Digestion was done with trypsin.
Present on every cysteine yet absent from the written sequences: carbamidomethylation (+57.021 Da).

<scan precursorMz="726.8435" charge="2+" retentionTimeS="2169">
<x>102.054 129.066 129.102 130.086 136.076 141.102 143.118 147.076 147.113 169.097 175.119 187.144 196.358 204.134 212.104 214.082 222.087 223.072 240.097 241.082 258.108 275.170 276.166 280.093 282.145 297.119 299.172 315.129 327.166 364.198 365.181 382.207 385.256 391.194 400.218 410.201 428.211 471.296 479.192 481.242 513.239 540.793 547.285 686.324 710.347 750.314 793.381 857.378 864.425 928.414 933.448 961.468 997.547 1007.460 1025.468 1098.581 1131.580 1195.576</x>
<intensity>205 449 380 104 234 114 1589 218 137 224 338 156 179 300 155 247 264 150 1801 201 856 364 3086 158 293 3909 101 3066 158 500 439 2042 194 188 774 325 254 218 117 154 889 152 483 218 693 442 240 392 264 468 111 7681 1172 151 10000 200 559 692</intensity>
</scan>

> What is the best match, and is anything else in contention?
1. EQGIPAM[Oxidation]YGVDTR (prob. 0.99)

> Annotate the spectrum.
1025.468  y9
961.468  y9-CH4SO
297.119  b3-H2O
276.166  y2
315.129  b3
240.097  b2-H2O
513.239  y9²⁺
258.108  b2
400.218  a4
710.347  y6
1195.576  y11
1131.580  y11-CH4SO
547.285  y5
928.414  y8
857.378  y7
175.119  y1
410.201  b4-H2O
864.425  y8-CH4SO
428.211  b4
793.381  y7-CH4SO
136.076  imm. Y
169.097  int PA
102.054  a1
241.082  b2-NH3
391.194  y3
481.242  y9-CH4SO²⁺
1007.460  y9-H2O
479.192  int PAM[Oxidation]Y
141.102  int PA-CO
299.172  int QGI

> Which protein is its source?
Pyrimidine-specific carbamoyl phosphate synthase-aspartate carbamoyl transferase (SMACR_00930, A0A8S8ZWV7), residues 134 to 146.

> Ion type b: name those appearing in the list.
b2, b3 and b4.